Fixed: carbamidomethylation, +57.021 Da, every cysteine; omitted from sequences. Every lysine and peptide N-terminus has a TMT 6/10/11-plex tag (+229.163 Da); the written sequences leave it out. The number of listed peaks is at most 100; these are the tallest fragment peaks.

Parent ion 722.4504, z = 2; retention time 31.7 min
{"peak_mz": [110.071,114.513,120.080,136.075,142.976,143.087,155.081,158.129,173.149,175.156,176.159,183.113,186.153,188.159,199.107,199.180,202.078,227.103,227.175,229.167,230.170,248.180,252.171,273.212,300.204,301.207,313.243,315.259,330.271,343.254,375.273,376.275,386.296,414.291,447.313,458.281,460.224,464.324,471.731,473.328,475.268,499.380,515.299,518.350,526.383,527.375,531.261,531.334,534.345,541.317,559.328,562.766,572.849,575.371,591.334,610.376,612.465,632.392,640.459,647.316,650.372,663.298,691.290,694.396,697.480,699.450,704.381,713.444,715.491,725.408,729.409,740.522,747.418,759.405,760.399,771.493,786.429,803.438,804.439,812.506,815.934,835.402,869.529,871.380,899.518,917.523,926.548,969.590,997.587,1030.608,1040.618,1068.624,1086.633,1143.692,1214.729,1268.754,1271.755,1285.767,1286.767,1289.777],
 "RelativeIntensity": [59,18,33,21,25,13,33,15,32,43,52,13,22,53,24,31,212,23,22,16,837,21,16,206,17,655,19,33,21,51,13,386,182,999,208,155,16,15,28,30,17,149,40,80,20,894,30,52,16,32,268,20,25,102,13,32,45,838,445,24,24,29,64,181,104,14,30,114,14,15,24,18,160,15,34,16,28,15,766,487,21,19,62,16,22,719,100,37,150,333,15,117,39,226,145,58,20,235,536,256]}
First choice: ALILGN(+0.98)GGAAK - 0.50 / AIILGN(+0.98)GGAAK - 0.50
Peak assignments for the leading candidate: {"199.180": "int(LI-CO)", "227.175": "int(LI)", "230.170": "cleaved tag", "273.212": "a(1)", "301.207": "b(1)", "376.275": "y(1)", "386.296": "a(2)", "414.291": "b(2)", "447.313": "y(2)", "499.380": "a(3)", "518.350": "y(3)", "527.375": "b(3)", "575.371": "y(4)", "612.465": "a(4)", "632.392": "y(5)", "640.459": "b(4)", "697.480": "b(5)", "713.444": "precursor-H2O++", "747.418": "y(6)", "804.439": "y(7)", "812.506": "b(6)", "869.529": "b(7)", "917.523": "y(8)", "926.548": "b(8)", "969.590": "a(9)", "997.587": "b(9)", "1030.608": "y(9)", "1068.624": "b(10)", "1143.692": "y(10)"}

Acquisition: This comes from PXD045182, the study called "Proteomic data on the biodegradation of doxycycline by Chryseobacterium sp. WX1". Species sampled: Chryseobacterium sp. P567. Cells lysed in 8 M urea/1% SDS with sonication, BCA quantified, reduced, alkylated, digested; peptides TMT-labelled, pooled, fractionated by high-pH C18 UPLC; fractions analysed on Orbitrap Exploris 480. Sample details: strain: WX1; material: cells; time: 24 h; medium: doxycycline degradation medium. The protein sample was treated with trypsin for digestion. MS instrument: Orbitrap Exploris 480 | fragmentation: HCD.